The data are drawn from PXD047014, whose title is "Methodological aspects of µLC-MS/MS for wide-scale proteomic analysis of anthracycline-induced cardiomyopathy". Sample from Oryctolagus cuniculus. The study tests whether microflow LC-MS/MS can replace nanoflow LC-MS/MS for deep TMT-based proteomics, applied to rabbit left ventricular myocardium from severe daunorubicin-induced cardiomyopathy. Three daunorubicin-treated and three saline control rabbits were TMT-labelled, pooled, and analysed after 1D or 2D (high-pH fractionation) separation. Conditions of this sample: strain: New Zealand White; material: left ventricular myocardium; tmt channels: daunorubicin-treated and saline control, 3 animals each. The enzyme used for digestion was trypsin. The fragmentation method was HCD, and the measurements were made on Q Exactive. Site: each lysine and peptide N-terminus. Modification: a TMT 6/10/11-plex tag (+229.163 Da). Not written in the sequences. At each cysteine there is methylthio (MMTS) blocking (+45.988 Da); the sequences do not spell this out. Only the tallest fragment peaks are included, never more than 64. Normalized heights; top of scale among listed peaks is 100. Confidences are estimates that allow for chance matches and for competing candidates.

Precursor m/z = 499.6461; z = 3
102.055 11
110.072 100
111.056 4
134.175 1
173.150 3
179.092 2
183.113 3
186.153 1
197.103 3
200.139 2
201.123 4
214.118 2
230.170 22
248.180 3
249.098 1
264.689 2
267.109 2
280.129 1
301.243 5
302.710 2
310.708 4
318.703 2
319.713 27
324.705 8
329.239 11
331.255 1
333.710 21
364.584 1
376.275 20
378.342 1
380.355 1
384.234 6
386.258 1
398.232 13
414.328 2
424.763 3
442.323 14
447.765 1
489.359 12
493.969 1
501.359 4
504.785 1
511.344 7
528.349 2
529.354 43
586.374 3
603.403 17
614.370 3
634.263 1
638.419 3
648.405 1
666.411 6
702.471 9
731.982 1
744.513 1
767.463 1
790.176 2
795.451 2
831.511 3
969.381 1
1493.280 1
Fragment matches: imm E at 102.055; imm H at 110.072; internal LS-18 at 183.113; internal LS at 201.123; internal VN at 214.118; whole tag at 230.170; internal HE-18 at 249.098; internal HE at 267.109; a1 at 301.243; b4-18^2 at 324.705; b1 at 329.239; b4^2 at 333.710; y1 at 376.275; b5^2 at 398.232; a2 at 414.328; b2 at 442.323; b6^2 at 447.765; y2 at 489.359; p-17^3 at 493.969; a3 at 501.359; b7^2 at 504.785; b3-18 at 511.344; b3 at 529.354; y3-17 at 586.374; y3 at 603.403; a4 at 638.419; b4-18 at 648.405; b4 at 666.411; y4 at 702.471; a5 at 767.463; b5 at 795.451; y5 at 831.511
Candidate peptides:
#1 VLSHEVNLK: 99%
Modifications: only the fixed ones
Calculated monoisotopic mass: 1495.9128 Da
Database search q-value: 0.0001
Observed mass: 1495.916 Da
Residues the ladder does not order: none